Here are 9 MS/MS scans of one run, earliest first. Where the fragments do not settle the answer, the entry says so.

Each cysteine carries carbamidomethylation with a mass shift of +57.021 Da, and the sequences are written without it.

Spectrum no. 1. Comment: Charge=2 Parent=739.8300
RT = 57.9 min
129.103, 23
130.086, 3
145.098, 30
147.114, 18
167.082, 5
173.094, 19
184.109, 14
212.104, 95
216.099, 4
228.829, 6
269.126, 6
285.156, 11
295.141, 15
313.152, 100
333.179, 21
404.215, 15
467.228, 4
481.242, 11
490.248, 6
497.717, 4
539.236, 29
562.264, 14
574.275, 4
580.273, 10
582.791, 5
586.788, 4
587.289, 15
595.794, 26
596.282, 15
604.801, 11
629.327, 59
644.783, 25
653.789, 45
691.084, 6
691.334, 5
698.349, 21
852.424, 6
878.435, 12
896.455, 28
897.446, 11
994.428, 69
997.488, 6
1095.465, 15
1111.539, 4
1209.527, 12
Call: TAPNTPTS(ph)PQAGEK - firm
Formula: C58H96N17O26P
Intensity explained: 80%
Termini: one end was not made by the enzyme
Assignments: 147.114 = y1 | 333.179 = y3 | 404.215 = y4 | 629.327 = y6 | 994.428 = y9 | 497.717 = y9 2+ | 1095.465 = y10 | 1209.527 = y11 | 653.789 = y12 2+ | 173.094 = b2 | 129.103 = y1-H2O | 130.086 = y1-NH3 | 698.349 = y7-H3PO4 | 896.455 = y9-H3PO4 | 997.488 = y10-H3PO4 | 539.236 = y10-H2O 2+ | 1111.539 = y11-H3PO4 | 604.801 = y12-H3PO4 2+ | 644.783 = y12-H2O 2+ | 467.228 = b5-H2O | 145.098 = a2 | 184.109 = PN-CO internal | 212.104 = PN internal | 216.099 = NT internal | 295.141 = PNT-H2O internal | 313.152 = PNT internal

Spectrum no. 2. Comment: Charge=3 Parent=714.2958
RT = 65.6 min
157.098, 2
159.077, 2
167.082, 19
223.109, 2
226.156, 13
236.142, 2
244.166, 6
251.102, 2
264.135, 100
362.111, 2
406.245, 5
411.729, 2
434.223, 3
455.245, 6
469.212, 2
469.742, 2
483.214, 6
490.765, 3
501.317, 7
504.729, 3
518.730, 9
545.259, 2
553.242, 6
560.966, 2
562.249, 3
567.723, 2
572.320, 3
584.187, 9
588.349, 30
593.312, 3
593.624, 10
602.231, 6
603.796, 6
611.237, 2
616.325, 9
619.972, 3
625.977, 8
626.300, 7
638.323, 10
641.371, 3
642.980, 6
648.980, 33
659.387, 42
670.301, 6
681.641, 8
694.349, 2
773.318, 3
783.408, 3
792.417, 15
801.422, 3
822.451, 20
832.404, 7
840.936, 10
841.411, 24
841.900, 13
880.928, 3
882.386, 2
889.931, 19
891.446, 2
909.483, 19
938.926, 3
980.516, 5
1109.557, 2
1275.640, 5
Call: S(ph)PPPKT(ph)PS(ph)EASYASTRPK - good
Formula: C83H136N23O37P3
Intensity explained: 63%
Assignments: 244.166 = y2 | 501.317 = y4 | 588.349 = y5 | 659.387 = y6 | 822.451 = y7 | 411.729 = y7 2+ | 909.483 = y8 | 455.245 = y8 2+ | 980.516 = y9 | 490.765 = y9 2+ | 1109.557 = y10 | 938.926 = y16 2+ | 362.111 = b3 | 226.156 = y2-H2O | 641.371 = y6-H2O | 1275.640 = y12-H3PO4 | 638.323 = y12-H3PO4 2+ | 841.411 = y15-H3PO4 2+ | 889.931 = y16-H3PO4 2+ | 167.082 = b2-H3PO4 | 264.135 = b3-H3PO4 | 670.301 = b6-H3PO4 | 567.723 = b10-H3PO4 2+ | 611.237 = b11-H3PO4 2+ | 681.641 = precursor-H3PO4 3+ | 159.077 = AS internal | 223.109 = SY-CO internal | 251.102 = SY internal

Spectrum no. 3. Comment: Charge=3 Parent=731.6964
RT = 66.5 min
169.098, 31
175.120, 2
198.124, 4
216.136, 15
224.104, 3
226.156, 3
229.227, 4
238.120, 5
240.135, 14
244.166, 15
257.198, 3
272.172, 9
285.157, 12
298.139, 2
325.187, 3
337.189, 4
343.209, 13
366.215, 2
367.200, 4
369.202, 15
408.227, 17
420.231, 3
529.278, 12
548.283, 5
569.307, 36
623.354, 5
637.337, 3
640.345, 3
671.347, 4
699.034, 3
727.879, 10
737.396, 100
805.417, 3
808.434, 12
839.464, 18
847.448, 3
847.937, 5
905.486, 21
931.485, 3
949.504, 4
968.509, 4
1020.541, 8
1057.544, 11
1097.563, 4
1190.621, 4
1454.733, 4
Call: SKPAPAAPASAATS(ph)PAPAPEAPR - fair or SKPAPAAPASAAT(ph)SPAPAPEAPR - speculative
Assignments, taking the likeliest candidate: 175.120 = y1 | 272.172 = y2 | 343.209 = y3 | 569.307 = y5 | 285.157 = y5 2+ | 640.345 = y6 | 737.396 = y7 | 369.202 = y7 2+ | 808.434 = y8 | 905.486 = y9 | 216.136 = b2 | 623.354 = b7 | 949.504 = b11 | 1020.541 = b12 | 198.124 = b2-H2O | 366.215 = b4-H2O | 367.200 = b4-NH3 | 1190.621 = b14-H3PO4 | 699.034 = precursor-H3PO4 3+ | 169.098 = PA internal | 226.156 = KP internal | 240.135 = APA internal | 298.139 = APE internal | 337.189 = PAPA internal | 408.227 = PAPAA internal

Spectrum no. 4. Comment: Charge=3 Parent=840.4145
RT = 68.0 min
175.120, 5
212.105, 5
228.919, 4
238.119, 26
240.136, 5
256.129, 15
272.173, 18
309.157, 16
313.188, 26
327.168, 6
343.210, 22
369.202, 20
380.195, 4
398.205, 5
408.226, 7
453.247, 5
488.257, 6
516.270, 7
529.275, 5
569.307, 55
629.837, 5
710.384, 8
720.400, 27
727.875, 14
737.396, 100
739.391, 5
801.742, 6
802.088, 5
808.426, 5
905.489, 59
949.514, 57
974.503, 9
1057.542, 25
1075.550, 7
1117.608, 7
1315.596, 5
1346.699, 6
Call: GTAPSKPAPAAPASAATS(ph)PAPAPEAPR - good
Formula: C106H172N31O38P
Intensity explained: 82%
Termini: one end was not made by the enzyme
Assignments: 175.120 = y1 | 272.173 = y2 | 343.210 = y3 | 569.307 = y5 | 737.396 = y7 | 369.202 = y7 2+ | 808.426 = y8 | 905.489 = y9 | 453.247 = y9 2+ | 1315.596 = y13 | 327.168 = b4 | 710.384 = b8 | 949.514 = b11 | 1117.608 = b13 | 1346.699 = b16 | 974.503 = y10-H3PO4 | 1075.550 = y11-H3PO4 | 212.105 = b3-H2O | 309.157 = b4-H2O | 238.119 = APS-H2O internal | 240.136 = APA internal | 256.129 = APS internal | 313.188 = PSK internal | 398.205 = PASAA internal | 408.226 = PAPAA internal

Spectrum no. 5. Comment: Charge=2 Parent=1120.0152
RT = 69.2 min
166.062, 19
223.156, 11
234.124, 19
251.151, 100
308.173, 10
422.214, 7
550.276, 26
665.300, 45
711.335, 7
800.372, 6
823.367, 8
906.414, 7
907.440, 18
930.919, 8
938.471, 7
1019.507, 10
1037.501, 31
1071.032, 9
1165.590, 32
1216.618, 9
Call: LHGNQN(deam)GT(ph)TLKSPTSSSSIAAS - fair
Assignments: 907.440 = y10 | 251.151 = b2 | 308.173 = b3 | 422.214 = b4 | 550.276 = b5 | 665.300 = b6 | 906.414 = b9-H3PO4 | 800.372 = b15-H2O 2+ | 930.919 = b18-H2O 2+ | 223.156 = a2 | 1071.032 = precursor-H3PO4 2+

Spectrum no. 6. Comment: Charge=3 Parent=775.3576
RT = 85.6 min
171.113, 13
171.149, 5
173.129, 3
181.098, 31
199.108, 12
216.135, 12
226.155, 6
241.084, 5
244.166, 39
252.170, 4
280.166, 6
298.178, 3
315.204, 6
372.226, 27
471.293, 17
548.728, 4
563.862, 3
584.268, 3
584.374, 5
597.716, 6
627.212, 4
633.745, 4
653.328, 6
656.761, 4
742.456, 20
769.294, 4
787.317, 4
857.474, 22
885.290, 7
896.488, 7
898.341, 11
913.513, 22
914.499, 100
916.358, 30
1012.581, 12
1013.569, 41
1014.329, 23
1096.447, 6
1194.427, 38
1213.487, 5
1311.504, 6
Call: SKT(ph)DDEEEPTVVGN(deam)GTIVGAPK - good
Formula: C94H155N24O42P
Intensity explained: 74%
Assignments: 244.166 = y2 | 315.204 = y3 | 372.226 = y4 | 471.293 = y5 | 584.374 = y6 | 742.456 = y8 | 857.474 = y9 | 914.499 = y10 | 1013.569 = y11 | 216.135 = b2 | 627.212 = b5 | 885.290 = b7 | 1014.329 = b8 | 1311.504 = b11 | 226.155 = y2-H2O | 298.178 = y3-NH3 | 896.488 = y10-H2O | 199.108 = b2-NH3 | 787.317 = b7-H3PO4 | 916.358 = b8-H3PO4 | 1194.427 = b10-H2O | 597.716 = b10-H2O 2+

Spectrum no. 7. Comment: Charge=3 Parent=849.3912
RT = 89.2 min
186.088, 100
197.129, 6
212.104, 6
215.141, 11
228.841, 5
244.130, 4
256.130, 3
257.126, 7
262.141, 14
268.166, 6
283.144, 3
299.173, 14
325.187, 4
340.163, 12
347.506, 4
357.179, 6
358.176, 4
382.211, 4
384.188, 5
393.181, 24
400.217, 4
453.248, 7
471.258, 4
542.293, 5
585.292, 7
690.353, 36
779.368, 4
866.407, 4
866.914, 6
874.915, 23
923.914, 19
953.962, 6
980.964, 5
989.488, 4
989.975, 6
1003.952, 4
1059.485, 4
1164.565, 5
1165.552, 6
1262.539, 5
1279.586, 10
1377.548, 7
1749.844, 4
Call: GQITAAGT(ph)PTGTLN(deam)GHGPGSPSIMDK - fair or GQITAAGTPTGTLNGHGPGS(ph)PSIMDK isolated at M+1 - speculative or GQITAAGT(ph)PTGTLNGHGPGSPSIMDK isolated at M+1 - speculative
Assignments, taking the likeliest candidate: 262.141 = y2 | 393.181 = y3 | 690.353 = y6 | 186.088 = b2 | 299.173 = b3 | 400.217 = b4 | 471.258 = b5 | 542.293 = b6 | 244.130 = y2-H2O | 1279.586 = y13-H2O | 874.915 = y18-H2O 2+ | 953.962 = y20-H3PO4 2+ | 382.211 = b4-H2O | 453.248 = b5-H2O | 197.129 = IT-H2O internal | 212.104 = GPG internal | 215.141 = IT internal | 256.130 = PTG internal | 357.179 = PTGT internal | 585.292 = PTGTLN(deam) internal

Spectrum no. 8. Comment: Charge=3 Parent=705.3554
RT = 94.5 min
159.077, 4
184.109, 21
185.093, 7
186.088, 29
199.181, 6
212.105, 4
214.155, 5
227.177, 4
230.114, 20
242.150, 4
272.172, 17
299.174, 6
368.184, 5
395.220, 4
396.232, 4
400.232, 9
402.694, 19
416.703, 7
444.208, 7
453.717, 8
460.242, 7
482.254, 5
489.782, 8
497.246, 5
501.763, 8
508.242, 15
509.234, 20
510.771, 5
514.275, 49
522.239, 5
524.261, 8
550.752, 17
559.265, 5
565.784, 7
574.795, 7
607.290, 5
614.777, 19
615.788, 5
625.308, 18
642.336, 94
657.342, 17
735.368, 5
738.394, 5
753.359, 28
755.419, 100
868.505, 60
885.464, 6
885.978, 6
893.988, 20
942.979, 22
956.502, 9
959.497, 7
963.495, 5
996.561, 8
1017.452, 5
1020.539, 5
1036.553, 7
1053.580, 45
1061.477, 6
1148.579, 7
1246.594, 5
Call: AGTPSRNS(ph)PLGQIIQNQRP - good or AGTPS(ph)RNSPLGQIIQNQRP - speculative
Formula: C85H145N30O31P
Intensity explained: 75%
Termini: one end was not made by the enzyme
Assignments, taking the likeliest candidate: 272.172 = y2 | 400.232 = y3 | 514.275 = y4 | 642.336 = y5 | 755.419 = y6 | 868.505 = y7 | 996.561 = y8 | 1053.580 = y9 | 942.979 = y16 2+ | 230.114 = b3 | 1061.477 = b10 | 497.246 = y4-NH3 | 625.308 = y5-NH3 | 738.394 = y6-NH3 | 1036.553 = y9-NH3 | 893.988 = y16-H3PO4 2+ | 212.105 = b3-H2O | 753.359 = b8-H3PO4 | 963.495 = b10-H3PO4 | 482.254 = b10-H3PO4 2+ | 522.239 = b10-H2O 2+ | 1020.539 = b11-H3PO4 | 510.771 = b11-H3PO4 2+ | 550.752 = b11-H2O 2+ | 1148.579 = b12-H3PO4 | 574.795 = b12-H3PO4 2+ | 614.777 = b12-H2O 2+ | 159.077 = GT internal | 185.093 = PS internal | 186.088 = GQ internal | 199.181 = II-CO internal | 214.155 = QI-CO internal | 227.177 = II internal | 242.150 = QI internal | 299.174 = LGQ internal

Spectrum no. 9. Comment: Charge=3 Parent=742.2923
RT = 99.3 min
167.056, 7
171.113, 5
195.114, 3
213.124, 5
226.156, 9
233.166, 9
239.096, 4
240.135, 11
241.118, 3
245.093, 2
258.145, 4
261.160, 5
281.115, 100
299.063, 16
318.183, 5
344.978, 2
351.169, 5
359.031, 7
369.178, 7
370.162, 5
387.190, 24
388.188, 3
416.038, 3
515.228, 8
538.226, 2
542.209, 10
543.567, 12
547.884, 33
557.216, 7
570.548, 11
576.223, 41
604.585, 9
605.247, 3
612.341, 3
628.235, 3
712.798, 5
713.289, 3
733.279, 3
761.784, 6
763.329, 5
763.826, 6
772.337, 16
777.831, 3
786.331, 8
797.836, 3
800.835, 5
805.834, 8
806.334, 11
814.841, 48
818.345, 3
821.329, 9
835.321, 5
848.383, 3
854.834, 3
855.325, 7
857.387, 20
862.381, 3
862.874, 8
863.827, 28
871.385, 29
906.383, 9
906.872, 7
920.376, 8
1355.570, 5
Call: M(ox)TTTSSDELPRQADDDS(ph)MK isolated at M+1 - speculative or MTTTSSDELPRQADDDS(ph)M(ox)K isolated at M+1 - speculative
Assignments, taking the likeliest candidate: 1355.570 = y11 | 538.226 = b5 | 835.321 = y14-NH3 2+ | 387.190 = b4-CH4SO

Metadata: Organism: Caenorhabditis elegans. The study asks how C. elegans encodes a learned salt concentration, and seeks neuronal targets of the kinase PKC-1. Neuron-specific proteins were biotinylated by pan-neuronal TurboID and enriched with streptavidin. Total and phosphopeptide profiles were then compared between pkc-1 loss-of-function mutants and worms expressing gain-of-function pkc-1 pan-neuronally, in triplicate. The sample: material: whole animals, neuronal proteins labelled by TurboID; genotype: pan-neuronal pkc-1(A160E) gain of function; pan-neuronal TurboID; time: young adult; extract: streptavidin-enriched proteins, phosphopeptides. Enzymatic digestion was performed using trypsin. Spectra were recorded on Q Exactive HF using HCD fragmentation.